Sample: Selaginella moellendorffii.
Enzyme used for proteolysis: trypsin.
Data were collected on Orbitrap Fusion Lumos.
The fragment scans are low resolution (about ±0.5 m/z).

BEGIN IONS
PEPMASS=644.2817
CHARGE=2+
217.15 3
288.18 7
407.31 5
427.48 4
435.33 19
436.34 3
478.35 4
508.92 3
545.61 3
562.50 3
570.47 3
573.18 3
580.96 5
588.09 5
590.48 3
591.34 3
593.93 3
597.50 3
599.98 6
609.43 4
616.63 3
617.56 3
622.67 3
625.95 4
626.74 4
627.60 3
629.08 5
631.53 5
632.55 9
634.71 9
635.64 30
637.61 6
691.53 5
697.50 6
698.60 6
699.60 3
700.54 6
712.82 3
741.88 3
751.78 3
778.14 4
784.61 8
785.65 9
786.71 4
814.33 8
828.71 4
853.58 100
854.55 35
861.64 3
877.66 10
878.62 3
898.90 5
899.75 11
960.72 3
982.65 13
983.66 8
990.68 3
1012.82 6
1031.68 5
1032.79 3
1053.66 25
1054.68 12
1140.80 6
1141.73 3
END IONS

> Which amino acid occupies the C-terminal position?
K, lysine.

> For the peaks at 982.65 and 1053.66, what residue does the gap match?
The interval measures 71.01 and matches alanine (A), residue mass 71.04.

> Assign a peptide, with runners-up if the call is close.
FSAEPFMDTDK
Assignment confidence: 0.99

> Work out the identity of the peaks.
407.31 a4, 435.33 b4, 436.34 b4 13C, 478.35 y4, 609.43 y5, 635.64 prec-H2O++, 853.58 y7, 854.55 y7 13C, 982.65 y8, 983.66 y8 13C, 1053.66 y9, 1054.68 y9 13C, 1140.80 y10

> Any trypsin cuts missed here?
No, none.